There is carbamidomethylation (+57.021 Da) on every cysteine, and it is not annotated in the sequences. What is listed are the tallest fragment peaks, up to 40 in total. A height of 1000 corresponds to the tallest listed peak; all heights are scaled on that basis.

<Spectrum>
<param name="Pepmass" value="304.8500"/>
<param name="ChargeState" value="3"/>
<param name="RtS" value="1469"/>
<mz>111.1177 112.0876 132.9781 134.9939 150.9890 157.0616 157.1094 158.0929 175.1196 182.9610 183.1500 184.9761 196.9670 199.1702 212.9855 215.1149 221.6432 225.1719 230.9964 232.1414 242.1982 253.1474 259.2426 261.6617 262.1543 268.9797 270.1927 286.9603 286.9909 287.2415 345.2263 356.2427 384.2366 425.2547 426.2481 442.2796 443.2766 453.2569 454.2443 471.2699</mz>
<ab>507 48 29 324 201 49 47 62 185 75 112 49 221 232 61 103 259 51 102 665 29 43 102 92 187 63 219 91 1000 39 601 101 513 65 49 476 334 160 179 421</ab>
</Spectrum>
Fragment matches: y1 at 175.12, y2 at 232.14, y3 at 345.23, y4 at 442.28, y4 2+ at 221.64, b2 at 270.19, b3 at 384.24, b4 at 471.27, y1-H2O at 157.11, y1-NH3 at 158.09, y2-NH3 at 215.11, y4-NH3 at 425.25, b4-H2O at 453.26, b4-NH3 at 454.24, a2 at 242.20, a3 at 356.24, a4 at 443.28, imm. R-NH3 at 112.09
Best hit: RLNSPIGR
Probability correct: 90%
Other candidates: nothing close
Elemental formula: C38H69N15O11
Calculated monoisotopic mass: 911.5301 Da
Explained intensity: 55%
Backbone bonds with an ion: 6 of 7
Protein match: DNA-directed RNA polymerase II subunit RPB2 (POLR2B, P30876)
Taxon: Homo sapiens
Measured neutral mass: 911.528 Da
Order not shown by the fragments: R1-L2

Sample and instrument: Taxon: Homo sapiens. Digested with trypsin. Which fragmentation method? HCD.